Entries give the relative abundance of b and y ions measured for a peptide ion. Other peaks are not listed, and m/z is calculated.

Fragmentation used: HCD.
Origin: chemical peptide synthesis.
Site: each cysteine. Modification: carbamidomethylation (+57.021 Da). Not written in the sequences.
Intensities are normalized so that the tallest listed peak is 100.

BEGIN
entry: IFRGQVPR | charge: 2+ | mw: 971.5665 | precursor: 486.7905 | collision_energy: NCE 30
|| mass/charge || Int. || ion ||
|| 175.119 || 58 || y1 ||
|| 261.160 || 16 || b2 ||
|| 272.172 || 35 || y2 ||
|| 301.674 || 2 || b5²⁺ ||
|| 356.714 || 22 || y6²⁺ ||
|| 371.240 || 10 || y3 ||
|| 417.261 || 24 || b3 ||
|| 430.248 || 21 || y7²⁺ ||
|| 474.282 || 4 || b4 ||
|| 499.299 || 4 || y4 ||
|| 556.320 || 92 || y5 ||
|| 602.341 || 25 || b5 ||
|| 701.409 || 100 || b6 ||
|| 798.462 || 15 || b7 ||
END

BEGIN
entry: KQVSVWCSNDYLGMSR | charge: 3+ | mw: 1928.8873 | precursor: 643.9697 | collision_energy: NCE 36
|| mass/charge || Int. || ion ||
|| 175.119 || 33 || y1 ||
|| 257.161 || 6 || b2 ||
|| 262.151 || 11 || y2 ||
|| 356.229 || 11 || b3 ||
|| 393.191 || 6 || y3 ||
|| 450.213 || 100 || y4 ||
|| 542.330 || 35 || b5 ||
|| 563.297 || 61 || y5 ||
|| 726.360 || 46 || y6 ||
|| 728.409 || 20 || b6 ||
|| 841.387 || 22 || y7 ||
|| 888.440 || 4 || b7 ||
|| 955.430 || 15 || y8 ||
|| 1042.462 || 24 || y9 ||
|| 1204.542 || 6 || b10 ||
END

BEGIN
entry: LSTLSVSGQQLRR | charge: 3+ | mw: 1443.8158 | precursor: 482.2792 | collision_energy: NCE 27
|| mass/charge || Int. || ion ||
|| 175.119 || 3 || y1 ||
|| 201.123 || 12 || b2 ||
|| 302.171 || 3 || b3 ||
|| 379.225 || 3 || y6²⁺ ||
|| 422.741 || 12 || y7²⁺ ||
|| 472.275 || 14 || y8²⁺ ||
|| 515.791 || 81 || y9²⁺ ||
|| 572.333 || 43 || y10²⁺ ||
|| 622.857 || 100 || y11²⁺ ||
|| 666.373 || 87 || y12²⁺ ||
END

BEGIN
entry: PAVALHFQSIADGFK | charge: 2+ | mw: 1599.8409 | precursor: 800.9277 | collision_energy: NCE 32
|| mass/charge || Int. || ion ||
|| 147.113 || 32 || y1 ||
|| 169.097 || 73 || b2 ||
|| 268.166 || 73 || b3 ||
|| 294.181 || 17 || y2 ||
|| 339.203 || 99 || b4 ||
|| 351.203 || 72 || y3 ||
|| 452.287 || 38 || b5 ||
|| 466.230 || 23 || y4 ||
|| 476.256 || 10 || b9²⁺ ||
|| 537.267 || 39 || y5 ||
|| 568.317 || 3 || b11²⁺ ||
|| 575.288 || 38 || y10²⁺ ||
|| 589.346 || 46 || b6 ||
|| 625.830 || 6 || b12²⁺ ||
|| 631.830 || 9 || y11²⁺ ||
|| 650.351 || 13 || y6 ||
|| 654.341 || 2 || b13²⁺ ||
|| 667.349 || 23 || y12²⁺ ||
|| 716.883 || 25 || y13²⁺ ||
|| 736.414 || 27 || b7 ||
|| 737.383 || 36 || y7 ||
|| 752.401 || 17 || y14²⁺ ||
|| 864.473 || 14 || b8 ||
|| 865.441 || 31 || y8 ||
|| 951.505 || 17 || b9 ||
|| 1012.510 || 89 || y9 ||
|| 1064.589 || 7 || b10 ||
|| 1135.626 || 10 || b11 ||
|| 1149.569 || 100 || y10 ||
|| 1250.653 || 20 || b12 ||
|| 1262.653 || 32 || y11 ||
|| 1307.674 || 12 || b13 ||
|| 1333.690 || 27 || y12 ||
|| 1432.758 || 6 || y13 ||
|| 1454.743 || 7 || b14 ||
END

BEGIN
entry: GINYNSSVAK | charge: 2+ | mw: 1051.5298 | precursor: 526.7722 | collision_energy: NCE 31
|| mass/charge || Int. || ion ||
|| 147.113 || 9 || y1 ||
|| 171.113 || 29 || b2 ||
|| 218.150 || 17 || y2 ||
|| 285.156 || 19 || b3 ||
|| 317.218 || 7 || y3 ||
|| 384.698 || 2 || y7²⁺ ||
|| 404.250 || 10 || y4 ||
|| 441.719 || 3 || y8²⁺ ||
|| 448.219 || 2 || b4 ||
|| 491.282 || 23 || y5 ||
|| 605.325 || 56 || y6 ||
|| 736.326 || 1 || b7 ||
|| 768.389 || 46 || y7 ||
|| 882.432 || 100 || y8 ||
END

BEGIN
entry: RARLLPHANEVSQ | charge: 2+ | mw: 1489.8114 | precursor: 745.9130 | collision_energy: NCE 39
|| mass/charge || Int. || ion ||
|| 147.076 || 17 || y1 ||
|| 228.146 || 3 || b2 ||
|| 234.108 || 19 || y2 ||
|| 333.177 || 2 || y3 ||
|| 354.237 || 4 || b6²⁺ ||
|| 384.247 || 8 || b3 ||
|| 422.767 || 39 || b7²⁺ ||
|| 458.285 || 21 || b8²⁺ ||
|| 497.331 || 5 || b4 ||
|| 515.307 || 60 || b9²⁺ ||
|| 579.828 || 100 || b10²⁺ ||
|| 610.415 || 13 || b5 ||
|| 629.362 || 15 || b11²⁺ ||
|| 672.878 || 13 || b12²⁺ ||
|| 707.468 || 4 || b6 ||
|| 784.358 || 3 || y7 ||
|| 844.526 || 5 || b7 ||
|| 881.411 || 9 || y8 ||
|| 915.564 || 2 || b8 ||
|| 1029.606 || 3 || b9 ||
|| 1334.718 || 2 || y12 ||
END

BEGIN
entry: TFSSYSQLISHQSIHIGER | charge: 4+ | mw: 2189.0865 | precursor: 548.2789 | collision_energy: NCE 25
|| mass/charge || Int. || ion ||
|| 175.119 || 1 || y1 ||
|| 249.123 || 17 || b2 ||
|| 306.167 || 2 || y5²⁺ ||
|| 336.155 || 2 || b3 ||
|| 361.183 || 2 || y3 ||
|| 474.267 || 4 || y4 ||
|| 535.622 || 4 || y14³⁺ ||
|| 538.783 || 8 || y9²⁺ ||
|| 582.299 || 13 || y10²⁺ ||
|| 589.976 || 17 || y15³⁺ ||
|| 611.326 || 5 || y5 ||
|| 618.987 || 12 || y16³⁺ ||
|| 638.841 || 11 || y11²⁺ ||
|| 647.997 || 100 || y17³⁺ ||
|| 690.333 || 5 || b12²⁺ ||
|| 695.383 || 12 || y12²⁺ ||
|| 697.020 || 8 || y18³⁺ ||
|| 759.413 || 5 || y13²⁺ ||
|| 802.929 || 14 || y14²⁺ ||
|| 884.460 || 10 || y15²⁺ ||
|| 927.977 || 2 || y16²⁺ ||
END

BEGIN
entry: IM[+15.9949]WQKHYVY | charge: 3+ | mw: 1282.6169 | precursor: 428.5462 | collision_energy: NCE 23
|| mass/charge || Int. || ion ||
|| 182.081 || 82 || y1 ||
|| 261.127 || 15 || b2 ||
|| 281.150 || 8 || y2 ||
|| 419.216 || 2 || y6²⁺ ||
|| 420.713 || 16 || b6²⁺ ||
|| 444.213 || 1 || y3 ||
|| 447.206 || 1 || b3 ||
|| 502.245 || 61 || b7²⁺ ||
|| 512.256 || 53 || y7²⁺ ||
|| 551.779 || 76 || b8²⁺ ||
|| 575.265 || 1 || b4 ||
|| 581.272 || 1 || y4 ||
|| 585.774 || 100 || y8²⁺ ||
|| 837.425 || 1 || y6 ||
|| 840.419 || 2 || b6 ||
|| 1003.482 || 1 || b7 ||
END

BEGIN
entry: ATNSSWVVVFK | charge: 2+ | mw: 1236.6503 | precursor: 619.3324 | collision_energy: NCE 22
|| mass/charge || Int. || ion ||
|| 147.113 || 16 || y1 ||
|| 173.092 || 57 || b2 ||
|| 287.135 || 14 || b3 ||
|| 294.181 || 51 || y2 ||
|| 374.167 || 24 || b4 ||
|| 393.250 || 36 || y3 ||
|| 461.199 || 10 || b5 ||
|| 492.318 || 29 || y4 ||
|| 533.290 || 42 || y9²⁺ ||
|| 583.814 || 25 || y10²⁺ ||
|| 591.386 || 29 || y5 ||
|| 647.278 || 5 || b6 ||
|| 746.347 || 6 || b7 ||
|| 777.466 || 64 || y6 ||
|| 845.415 || 15 || b8 ||
|| 864.498 || 67 || y7 ||
|| 944.484 || 12 || b9 ||
|| 951.530 || 65 || y8 ||
|| 1065.573 || 100 || y9 ||
|| 1091.552 || 5 || b10 ||
END

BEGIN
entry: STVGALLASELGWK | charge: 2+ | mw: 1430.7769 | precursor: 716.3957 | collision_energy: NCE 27
|| mass/charge || Int. || ion ||
|| 147.113 || 9 || y1 ||
|| 189.087 || 18 || b2 ||
|| 288.155 || 3 || b3 ||
|| 333.192 || 8 || y2 ||
|| 345.177 || 10 || b4 ||
|| 390.214 || 20 || y3 ||
|| 416.214 || 18 || b5 ||
|| 503.298 || 12 || y4 ||
|| 529.298 || 16 || b6 ||
|| 622.356 || 10 || y12²⁺ ||
|| 632.340 || 12 || y5 ||
|| 642.382 || 7 || b7 ||
|| 713.419 || 4 || b8 ||
|| 719.372 || 52 || y6 ||
|| 790.409 || 100 || y7 ||
|| 903.493 || 93 || y8 ||
|| 1016.578 || 59 || y9 ||
|| 1087.615 || 19 || y10 ||
|| 1099.599 || 1 || b12 ||
|| 1144.636 || 66 || y11 ||
|| 1243.704 || 13 || y12 ||
END

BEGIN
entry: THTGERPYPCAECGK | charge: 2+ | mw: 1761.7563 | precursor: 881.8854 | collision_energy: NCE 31
|| mass/charge || Int. || ion ||
|| 147.113 || 7 || y1 ||
|| 204.134 || 29 || y2 ||
|| 239.114 || 100 || b2 ||
|| 340.162 || 23 || b3 ||
|| 364.165 || 91 || y3 ||
|| 493.208 || 25 || y4 ||
|| 526.226 || 9 || b5 ||
|| 564.245 || 18 || y5 ||
|| 600.267 || 8 || b10²⁺ ||
|| 635.785 || 9 || b11²⁺ ||
|| 682.327 || 27 || b6 ||
|| 700.307 || 23 || b12²⁺ ||
|| 712.308 || 4 || y12²⁺ ||
|| 724.275 || 4 || y6 ||
|| 762.832 || 28 || y13²⁺ ||
|| 780.322 || 12 || b13²⁺ ||
|| 808.833 || 15 || b14²⁺ ||
|| 821.328 || 53 || y7 ||
|| 831.362 || 27 || y14²⁺ ||
|| 942.443 || 46 || b8 ||
|| 984.391 || 3 || y8 ||
|| 1081.444 || 17 || y9 ||
|| 1199.526 || 6 || b10 ||
|| 1237.545 || 9 || y10 ||
|| 1270.563 || 15 || b11 ||
|| 1366.588 || 3 || y11 ||
|| 1399.606 || 46 || b12 ||
|| 1423.609 || 22 || y12 ||
|| 1524.657 || 35 || y13 ||
END

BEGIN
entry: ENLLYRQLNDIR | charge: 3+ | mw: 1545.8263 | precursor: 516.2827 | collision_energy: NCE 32
|| mass/charge || Int. || ion ||
|| 175.119 || 8 || y1 ||
|| 244.093 || 12 || b2 ||
|| 288.203 || 100 || y2 ||
|| 357.177 || 3 || b3 ||
|| 403.230 || 3 || y3 ||
|| 457.762 || 11 || y7²⁺ ||
|| 517.273 || 9 || y4 ||
|| 539.294 || 60 || y8²⁺ ||
|| 595.836 || 39 || y9²⁺ ||
|| 630.357 || 3 || y5 ||
|| 652.378 || 18 || y10²⁺ ||
|| 709.399 || 4 || y11²⁺ ||
|| 758.416 || 2 || y6 ||
END

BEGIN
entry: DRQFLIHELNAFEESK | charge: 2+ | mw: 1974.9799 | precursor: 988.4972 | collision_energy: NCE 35
|| mass/charge || Int. || ion ||
|| 147.113 || 48 || y1 ||
|| 234.145 || 67 || y2 ||
|| 272.135 || 18 || b2 ||
|| 363.187 || 33 || y3 ||
|| 492.230 || 36 || y4 ||
|| 520.270 || 73 || b8²⁺ ||
|| 547.262 || 10 || b4 ||
|| 576.812 || 35 || b9²⁺ ||
|| 633.833 || 97 || b10²⁺ ||
|| 639.298 || 29 || y5 ||
|| 660.346 || 50 || b5 ||
|| 669.352 || 100 || b11²⁺ ||
|| 710.336 || 19 || y6 ||
|| 742.886 || 14 || b12²⁺ ||
|| 773.430 || 70 || b6 ||
|| 807.407 || 43 || b13²⁺ ||
|| 824.378 || 22 || y7 ||
|| 871.928 || 23 || b14²⁺ ||
|| 910.489 || 41 || b7 ||
|| 915.444 || 16 || b15²⁺ ||
|| 930.984 || 13 || y15²⁺ ||
|| 937.463 || 18 || y8 ||
|| 1039.532 || 36 || b8 ||
|| 1152.616 || 13 || b9 ||
|| 1203.564 || 12 || y10 ||
|| 1266.659 || 17 || b10 ||
|| 1337.696 || 11 || b11 ||
END

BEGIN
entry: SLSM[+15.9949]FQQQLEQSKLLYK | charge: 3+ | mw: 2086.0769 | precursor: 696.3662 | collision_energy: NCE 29
|| mass/charge || Int. || ion ||
|| 147.113 || 29 || y1 ||
|| 201.123 || 62 || b2 ||
|| 288.155 || 15 || b3 ||
|| 310.176 || 43 || y2 ||
|| 423.260 || 17 || y3 ||
|| 435.191 || 6 || b4 ||
|| 440.269 || 2 || y7²⁺ ||
|| 504.790 || 5 || y8²⁺ ||
|| 536.344 || 13 || y4 ||
|| 561.332 || 7 || y9²⁺ ||
|| 582.259 || 2 || b5 ||
|| 625.361 || 6 || y10²⁺ ||
|| 664.439 || 5 || y5 ||
|| 689.390 || 17 || y11²⁺ ||
|| 710.318 || 3 || b6 ||
|| 751.471 || 17 || y6 ||
|| 753.420 || 24 || y12²⁺ ||
|| 826.954 || 91 || y13²⁺ ||
|| 832.919 || 2 || b14²⁺ ||
|| 838.376 || 2 || b7 ||
|| 900.472 || 21 || y14²⁺ ||
|| 943.988 || 100 || y15²⁺ ||
|| 966.435 || 3 || b8 ||
|| 1008.572 || 24 || y8 ||
|| 1121.656 || 16 || y9 ||
|| 1249.715 || 10 || y10 ||
|| 1377.774 || 10 || y11 ||
|| 1505.832 || 2 || y12 ||
END